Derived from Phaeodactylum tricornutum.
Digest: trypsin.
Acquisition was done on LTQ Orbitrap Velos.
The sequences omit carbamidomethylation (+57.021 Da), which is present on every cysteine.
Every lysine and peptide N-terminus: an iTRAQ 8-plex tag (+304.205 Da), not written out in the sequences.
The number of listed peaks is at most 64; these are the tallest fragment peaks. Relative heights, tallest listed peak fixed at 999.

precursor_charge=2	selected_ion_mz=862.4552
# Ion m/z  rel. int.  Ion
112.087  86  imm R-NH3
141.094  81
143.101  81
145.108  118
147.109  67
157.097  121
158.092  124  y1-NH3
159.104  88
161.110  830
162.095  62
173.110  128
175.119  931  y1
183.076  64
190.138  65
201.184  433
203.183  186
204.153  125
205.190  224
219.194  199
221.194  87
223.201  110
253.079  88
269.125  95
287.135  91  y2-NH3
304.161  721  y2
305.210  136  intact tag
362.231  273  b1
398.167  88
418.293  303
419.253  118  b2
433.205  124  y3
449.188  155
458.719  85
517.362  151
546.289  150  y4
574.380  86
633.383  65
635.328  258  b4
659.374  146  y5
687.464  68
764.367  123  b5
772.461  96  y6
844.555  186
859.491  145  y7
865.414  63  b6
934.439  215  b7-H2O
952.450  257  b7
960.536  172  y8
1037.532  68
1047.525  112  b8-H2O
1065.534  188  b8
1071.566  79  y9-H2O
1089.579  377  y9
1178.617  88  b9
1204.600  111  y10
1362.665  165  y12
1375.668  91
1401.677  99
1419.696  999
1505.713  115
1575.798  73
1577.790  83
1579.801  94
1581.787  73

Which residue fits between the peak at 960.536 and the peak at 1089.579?
The step is 129.043; glutamate (E) has residue mass 129.043 and matches it.

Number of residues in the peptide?
Residues: 13.

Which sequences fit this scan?
GGTDETSIIIEER
Confidence in the match: 0.99

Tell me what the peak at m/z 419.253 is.
The peak at m/z 419.253 belongs to b2, i.e. the first 2 residues (GG), charge 1+.

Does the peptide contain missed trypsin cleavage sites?
No missed cleavages.

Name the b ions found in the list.
b1, b2, b4, b5, b6, b7, b8 and b9.

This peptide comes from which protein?
Uncharacterized protein (PHATR_51604, B5Y557), residues 216 to 228.